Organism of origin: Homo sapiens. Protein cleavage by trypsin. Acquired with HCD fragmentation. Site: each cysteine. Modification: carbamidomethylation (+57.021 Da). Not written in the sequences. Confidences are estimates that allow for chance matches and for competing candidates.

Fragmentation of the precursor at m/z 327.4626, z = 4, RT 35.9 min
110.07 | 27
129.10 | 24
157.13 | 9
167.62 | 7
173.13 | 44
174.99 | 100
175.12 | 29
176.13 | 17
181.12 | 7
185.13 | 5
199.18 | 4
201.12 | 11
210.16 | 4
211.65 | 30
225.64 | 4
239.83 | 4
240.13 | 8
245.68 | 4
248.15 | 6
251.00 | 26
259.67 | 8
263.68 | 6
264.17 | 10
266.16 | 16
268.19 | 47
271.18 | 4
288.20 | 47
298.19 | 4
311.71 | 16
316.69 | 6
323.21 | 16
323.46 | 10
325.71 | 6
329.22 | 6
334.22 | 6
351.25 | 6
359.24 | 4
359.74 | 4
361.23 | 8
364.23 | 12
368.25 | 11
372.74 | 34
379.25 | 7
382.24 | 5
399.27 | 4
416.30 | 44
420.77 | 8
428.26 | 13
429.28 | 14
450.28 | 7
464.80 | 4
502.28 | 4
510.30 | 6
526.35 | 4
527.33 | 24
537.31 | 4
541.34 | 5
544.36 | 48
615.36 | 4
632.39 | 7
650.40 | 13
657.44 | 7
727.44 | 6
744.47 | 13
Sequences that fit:
1) HKIALSIQKLR | 0.99
Formula: C59H107N19O14 | Theoretical neutral mass: 1305.8245 Da | Explained intensity: 59% | Measured neutral mass: 1305.821 Da
Ion assignments:
544.36	y4+
288.20	y2+
416.30	y3+
173.13	int(LS-CO)
372.74	y6++
175.12	y1+
110.07	Imm-H
527.33	y4-NH3+
266.16	b2+
323.21	precursor-NH3++++
429.28	y7++
650.40	b6+
744.47	y6+
364.23	y6-NH3++
201.12	int(LS)
323.46	precursor-NH3++++ isotope
264.17	y4-NH3++
157.13	int(IA-CO)
361.23	b3-H2O+
420.77	y7-NH3++
657.44	y5+
379.25	b3+
450.28	b4+
181.12	b3-H2O++
632.39	b6-H2O+
727.44	y6-NH3+
329.22	y5++
248.15	b2-H2O+
325.71	b6++
316.69	b6-H2O++
351.25	a3+
382.24	b7++
185.13	int(IA)
271.18	y2-NH3+
225.64	b4++
464.80	y8++
526.35	y4-H2O+
399.27	y3-NH3+